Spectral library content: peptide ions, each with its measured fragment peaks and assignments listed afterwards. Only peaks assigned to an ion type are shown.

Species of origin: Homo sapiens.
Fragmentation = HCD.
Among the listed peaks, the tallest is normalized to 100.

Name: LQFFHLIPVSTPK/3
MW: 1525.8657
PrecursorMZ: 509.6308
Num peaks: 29
110.072 29 imm. H
120.082 12 imm. F
129.103 13 y1-H2O
147.114 9 y1
169.134 17 int PV-CO
197.130 14 int PV
225.124 14 b2-NH3
226.156 16 y2-H2O
242.151 24 b2
244.167 48 y2
251.151 19 int HL
285.136 12 int FH
314.689 11 y6++
337.178 11 b5++
345.215 8 y3
364.236 8 int HLI
385.209 11 b6-NH3++
398.221 9 int FHL
432.250 8 y4
496.303 15 y9++
531.315 8 y5
545.291 20 int FFHL
628.370 100 y6
656.324 21 b5-NH3
673.349 24 b5
741.454 25 y7
769.408 15 b6-NH3
786.434 15 b6
854.537 15 y8
Match confidence: 0.99

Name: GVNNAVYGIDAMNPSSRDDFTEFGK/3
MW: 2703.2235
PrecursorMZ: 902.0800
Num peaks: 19
204.134 25 y2
300.130 46 int NNA
351.203 58 y3
368.156 16 b4-NH3
439.194 38 b5-NH3
456.220 43 b5
480.246 17 y4
538.264 16 b6-NH3
728.363 25 y6
843.396 18 y7
851.386 22 y15++
851.890 25 y15++ M+1
908.898 20 y16++
993.950 40 y18++
1075.478 69 y19++
1075.985 100 y19++ M+1
1125.022 29 y20++
1385.636 52 y12
1499.669 20 y13
Match confidence: 0.99

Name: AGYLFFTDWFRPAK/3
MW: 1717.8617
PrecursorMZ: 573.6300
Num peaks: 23
120.081 66 imm. F
129.066 3 b2
129.102 5 y1-H2O
130.086 4 y1-NH3
136.076 100 imm. Y
141.102 3 int PA-CO
147.113 5 y1
159.092 12 imm. W
169.097 3 int PA
193.097 6 int GY-CO
221.092 4 int GY
233.165 10 int LF-CO
261.160 4 int LF
267.149 13 int FF-CO
292.129 7 b3
295.144 4 int FF
302.113 3 int DW
315.203 7 y3
471.304 3 y4
618.372 6 y5
804.451 12 y6
919.476 4 y7
1020.526 5 y8
Match confidence: 0.99

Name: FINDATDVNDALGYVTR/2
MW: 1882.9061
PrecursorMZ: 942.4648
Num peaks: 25
120.081 100 imm. F
136.076 41 imm. Y
173.129 9 int VT-CO
175.119 26 y1
185.128 9 int AL
201.124 15 int VT
228.134 50 int IN
230.077 30 int ND
233.165 88 a2
261.159 32 b2
276.168 11 y2
301.114 28 int NDA
375.240 12 y3
490.225 10 b4
595.320 28 y5
708.403 14 y6
779.442 40 y7
894.477 13 y8
1008.512 48 y9
1107.583 27 y10
1222.612 29 y11
1323.657 36 y12
1394.702 16 y13
1509.707 15 b14
1623.746 17 y15
Match confidence: 0.99